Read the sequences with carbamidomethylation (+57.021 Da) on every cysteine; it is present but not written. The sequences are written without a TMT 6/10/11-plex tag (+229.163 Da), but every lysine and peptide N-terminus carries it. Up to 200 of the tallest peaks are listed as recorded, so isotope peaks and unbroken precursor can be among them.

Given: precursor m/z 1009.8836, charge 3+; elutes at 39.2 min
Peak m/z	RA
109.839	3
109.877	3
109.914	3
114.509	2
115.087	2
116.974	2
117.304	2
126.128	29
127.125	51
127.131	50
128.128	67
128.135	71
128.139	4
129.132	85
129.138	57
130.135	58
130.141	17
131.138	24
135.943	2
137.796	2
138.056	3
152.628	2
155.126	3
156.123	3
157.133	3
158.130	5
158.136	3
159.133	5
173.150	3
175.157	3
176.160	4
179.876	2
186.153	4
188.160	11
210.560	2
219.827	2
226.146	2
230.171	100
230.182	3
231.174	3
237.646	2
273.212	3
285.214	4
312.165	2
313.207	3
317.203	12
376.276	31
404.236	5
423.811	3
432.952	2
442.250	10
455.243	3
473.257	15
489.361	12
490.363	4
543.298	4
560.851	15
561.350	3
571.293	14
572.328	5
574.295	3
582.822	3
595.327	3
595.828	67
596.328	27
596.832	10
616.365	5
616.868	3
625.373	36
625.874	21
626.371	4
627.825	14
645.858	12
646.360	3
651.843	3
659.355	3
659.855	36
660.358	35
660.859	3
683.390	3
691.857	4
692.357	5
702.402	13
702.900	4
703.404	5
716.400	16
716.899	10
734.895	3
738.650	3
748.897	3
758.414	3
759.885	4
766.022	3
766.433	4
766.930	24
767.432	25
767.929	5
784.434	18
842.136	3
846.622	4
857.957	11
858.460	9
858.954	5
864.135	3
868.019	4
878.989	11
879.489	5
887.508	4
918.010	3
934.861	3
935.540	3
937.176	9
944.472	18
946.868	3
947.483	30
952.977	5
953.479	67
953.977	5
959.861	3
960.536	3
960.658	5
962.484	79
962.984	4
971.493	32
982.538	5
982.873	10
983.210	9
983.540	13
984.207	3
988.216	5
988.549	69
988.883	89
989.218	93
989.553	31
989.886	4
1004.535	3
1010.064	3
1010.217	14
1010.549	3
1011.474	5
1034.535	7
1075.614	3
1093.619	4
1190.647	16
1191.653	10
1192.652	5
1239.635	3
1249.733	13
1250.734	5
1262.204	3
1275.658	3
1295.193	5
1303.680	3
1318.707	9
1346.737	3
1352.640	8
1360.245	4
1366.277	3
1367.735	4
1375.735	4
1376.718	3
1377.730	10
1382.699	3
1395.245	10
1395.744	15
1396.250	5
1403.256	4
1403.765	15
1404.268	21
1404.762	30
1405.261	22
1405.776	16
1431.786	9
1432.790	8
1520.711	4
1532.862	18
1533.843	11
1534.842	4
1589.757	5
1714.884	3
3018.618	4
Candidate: M[Oxidation]EEFKDQLPADECNKLK - very strong, 99%
Monoisotopic mass: 3026.6228 Da | Precursor error: +2.0 ppm | Bonds covered: 9 of 16 | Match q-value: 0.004 | Taxon: Mus musculus | Observed mass: 3026.629 Da | Order taken from the database: M1-D6, P9-D11
Peak annotations:
376.276 → y1 +K
489.361 → y2 +L
846.622 → y3 +K
423.811 → y3++
960.658 → y4 +N
560.851 → y5++ +C
1249.733 → y6 +E
625.373 → y6++
1532.862 → y9 +PAD
766.930 → y9++
887.508 → y11++ +QL
627.825 → b6++
1382.699 → b7 +Q
691.857 → b7++
616.365 → y6-H2O++
1346.737 → y7-H2O
758.414 → y9-NH3++
878.989 → y11-NH3++
442.250 → b2-CH4SO
571.293 → b3-CH4SO
1075.614 → b5-CH4SO
1190.647 → b6-CH4SO
1318.707 → b7-CH4SO
1431.786 → b8-CH4SO
988.549 → precursor-CH4SO+++
230.171 → cleaved tag
126.128 → reporter ion
127.125 → reporter ion
127.131 → reporter ion
128.128 → reporter ion
128.135 → reporter ion
128.139 → reporter ion
129.132 → reporter ion
129.138 → reporter ion
130.135 → reporter ion
130.141 → reporter ion
131.138 → reporter ion
231.174 → cleaved tag isotope
490.363 → y2 isotope
561.350 → y5++ isotope
616.868 → y6-H2O++ isotope
625.874 → y6++ isotope
626.371 → y6++ 2nd isotope
692.357 → b7++ isotope
767.432 → y9++ isotope
767.929 → y9++ 2nd isotope
879.489 → y11-NH3++ isotope
988.883 → precursor-CH4SO+++ isotope
989.218 → precursor-CH4SO+++ 2nd isotope
989.553 → precursor-CH4SO+++ 3rd isotope
1191.653 → b6-CH4SO isotope
1192.652 → b6-CH4SO 2nd isotope
1250.734 → y6 isotope
1432.790 → b8-CH4SO isotope

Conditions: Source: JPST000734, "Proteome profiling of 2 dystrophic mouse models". The sample was prepared from Mus musculus. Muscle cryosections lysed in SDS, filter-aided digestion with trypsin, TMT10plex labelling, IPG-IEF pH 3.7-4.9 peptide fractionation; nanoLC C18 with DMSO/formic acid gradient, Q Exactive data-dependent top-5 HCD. Recorded for this sample: strain: C57BL/6 background; material: tibialis anterior muscle; health: mixed: healthy and Duchenne muscular dystrophy models; time: 16 weeks of age; multiplexed genotypes: wild type, mdx, mdx52 (3 mice each); fraction: IEF fraction 51. Protease used: trypsin. Note that the data were acquired on Q Exactive with HCD fragmentation.